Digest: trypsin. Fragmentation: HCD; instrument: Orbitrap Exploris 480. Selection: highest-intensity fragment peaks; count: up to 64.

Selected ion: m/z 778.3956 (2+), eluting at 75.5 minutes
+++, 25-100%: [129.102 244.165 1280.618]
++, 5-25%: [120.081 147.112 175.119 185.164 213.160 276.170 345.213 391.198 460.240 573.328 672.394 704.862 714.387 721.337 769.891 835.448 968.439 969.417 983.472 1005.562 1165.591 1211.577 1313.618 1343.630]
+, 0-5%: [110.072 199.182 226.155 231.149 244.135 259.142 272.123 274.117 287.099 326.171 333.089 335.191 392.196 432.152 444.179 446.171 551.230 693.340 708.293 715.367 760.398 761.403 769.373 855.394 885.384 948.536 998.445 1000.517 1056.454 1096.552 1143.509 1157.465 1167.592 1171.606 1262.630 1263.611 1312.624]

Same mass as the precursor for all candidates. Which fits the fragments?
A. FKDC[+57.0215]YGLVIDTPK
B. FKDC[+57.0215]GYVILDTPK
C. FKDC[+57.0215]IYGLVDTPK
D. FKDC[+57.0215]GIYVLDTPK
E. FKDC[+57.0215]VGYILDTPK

D, i.e. FKDC[+57.0215]GIYVLDTPK.

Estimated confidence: near certain, 99%
Explained peaks: 120.08 = Imm-F, 129.10 = y1-H2O, 147.11 = y1, 185.16 = VL-CO internal, 213.16 = VL internal, 226.16 = y2-H2O, 244.17 = y2, 259.14 = b2-NH3, 276.17 = b2, 333.09 = DC[+57.0215]G internal, 345.21 = y3, 391.20 = b3, 446.17 = DC[+57.0215]GI internal, 460.24 = y4, 551.23 = b4, 573.33 = y5, 672.39 = y6, 693.34 = a6, 704.86 = y12 2+, 721.34 = b6, 835.45 = y7, 948.54 = y8, 983.47 = b8, 1005.56 = y9, 1096.55 = b9, 1165.59 = y10, 1211.58 = b10, 1280.62 = y11, 1312.62 = b11, 1313.62 = b11 M+1